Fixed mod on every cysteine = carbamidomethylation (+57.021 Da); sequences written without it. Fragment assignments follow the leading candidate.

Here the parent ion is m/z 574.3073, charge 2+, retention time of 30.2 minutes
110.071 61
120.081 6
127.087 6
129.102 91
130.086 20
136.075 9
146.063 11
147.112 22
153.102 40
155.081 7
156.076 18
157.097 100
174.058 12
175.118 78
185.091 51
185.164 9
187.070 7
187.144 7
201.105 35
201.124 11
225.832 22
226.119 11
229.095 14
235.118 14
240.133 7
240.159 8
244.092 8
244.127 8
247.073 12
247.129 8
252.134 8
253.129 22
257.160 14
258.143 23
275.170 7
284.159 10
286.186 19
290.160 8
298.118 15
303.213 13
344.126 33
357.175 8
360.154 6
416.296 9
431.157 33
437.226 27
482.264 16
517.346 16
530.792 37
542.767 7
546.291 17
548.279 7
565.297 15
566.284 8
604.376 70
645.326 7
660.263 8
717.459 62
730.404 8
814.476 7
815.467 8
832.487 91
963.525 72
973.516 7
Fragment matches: 175.118 [y1]; 303.213 [y2]; 416.296 [y3]; 517.346 [y4]; 604.376 [y5]; 717.459 [y6]; 832.487 [y7]; 963.525 [y8]; 482.264 [y8++]; 530.792 [y9++]; 185.091 [b2]; 431.157 [b4]; 286.186 [y2-NH3]; 814.476 [y7-H2O]; 298.118 [b3-H2O]; 157.097 [a2]; 565.297 [p-H2O++]; 201.124 [int LS]; 247.073 [int MD]; 344.126 [int PMD]
Peptide call: SPMDLSTIKR, probability 0.99
Modified residues: none
Formula: C48H86N14O16S
Monoisotopic mass: 1146.6067 Da
Precursor mass error: -5.8 ppm
Explained intensity: 53%
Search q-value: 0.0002
From protein: Histone acetyltransferase p300 (EP300, Q09472)
Residues: 1095-1104
Species: Homo sapiens
Neutral mass: 1146.600 Da

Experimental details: Species of origin: Homo sapiens. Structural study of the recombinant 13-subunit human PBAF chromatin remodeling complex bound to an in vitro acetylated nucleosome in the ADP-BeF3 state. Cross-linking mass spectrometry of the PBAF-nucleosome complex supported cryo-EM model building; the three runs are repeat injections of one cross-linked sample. Recorded for this sample: strain: Expi293F; material: purified recombinant PBAF complex bound to acetylated nucleosome; treatment: DSS cross-linking with ADP-BeF3. Protease for the digest: trypsin. Acquisition details: instrument Q Exactive, fragmentation HCD.